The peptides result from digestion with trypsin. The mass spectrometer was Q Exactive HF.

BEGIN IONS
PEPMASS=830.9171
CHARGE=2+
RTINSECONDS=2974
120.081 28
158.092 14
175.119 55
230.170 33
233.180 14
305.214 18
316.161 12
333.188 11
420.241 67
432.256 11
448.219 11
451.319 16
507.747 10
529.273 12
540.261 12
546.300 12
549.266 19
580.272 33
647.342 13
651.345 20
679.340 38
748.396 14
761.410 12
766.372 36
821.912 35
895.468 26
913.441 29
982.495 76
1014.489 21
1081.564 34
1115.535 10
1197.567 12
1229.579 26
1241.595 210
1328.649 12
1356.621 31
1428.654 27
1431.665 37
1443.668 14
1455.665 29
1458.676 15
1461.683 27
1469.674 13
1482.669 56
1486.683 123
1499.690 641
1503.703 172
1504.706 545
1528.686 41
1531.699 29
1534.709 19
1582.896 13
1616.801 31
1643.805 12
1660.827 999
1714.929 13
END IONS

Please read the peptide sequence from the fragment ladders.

Precursor neutral mass is 1659.820 Da (m/z 830.9171, charge state 2+).

Starting from water plus a proton (19.018), the y series reads from the C-terminus:
y1 175.119: +156.101 = R
y3 333.188: +158.069 = maybe A + S, or G + T; order not shown
y4 432.256: +99.068 = V
y5 546.300: +114.044 = N
y6 647.342: +101.042 = T
y7 748.396: +101.054 = T
y8 895.468: +147.072 = F
y9 982.495: +87.027 = S
y10 1081.564: +99.069 = V
y11 1241.595: +160.031 = C(+57.02)
Interval from the last y ion to the full peptide (MH+): 419.23 = D with the terminal +304.21

From a start of one proton (1.007), the b ions read from the N-terminal end:
b1 420.241: +419.234 = D with the terminal +304.21
b2 580.272: +160.031 = C(+57.02)
b3 679.340: +99.068 = V
b4 766.372: +87.032 = S
b5 913.441: +147.069 = F
b6 1014.489: +101.048 = T
b7 1115.535: +101.046 = T
b8 1229.579: +114.044 = N
b9 1328.649: +99.070 = V
From: last b ion; to: whole peptide (MH+ - H2O); difference: 314.17 = residues not identified by this step

The steps fix [TMTpro]-DC[Carbamidomethyl]VSFTTNV[gap 158.069]R, where a mass stands for residues that they leave open.

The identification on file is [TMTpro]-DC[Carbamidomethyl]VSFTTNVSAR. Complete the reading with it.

SA weighs 158.069, for the gap of 158.069.
Its calculated mass is 1659.821 Da, and the precursor gives 1659.820.

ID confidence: confident, 99%
Labelled peaks: F immonium (120.081), y1-NH3 (158.092), y1 (175.119), intact tag (305.214), y3-NH3 (316.161), y3 (333.188), b1 (420.241), y4 (432.256), y5-NH3 (529.273), y5 (546.300), b2 (580.272), y6 (647.342), a3 (651.345), b3 (679.340), y7 (748.396), b4 (766.372), parent-H2O++ (821.912), y8 (895.468), b5 (913.441), y9 (982.495), b6 (1014.489), y10 (1081.564), b7 (1115.535), b8 (1229.579), y11 (1241.595), b9 (1328.649), parent (1660.827)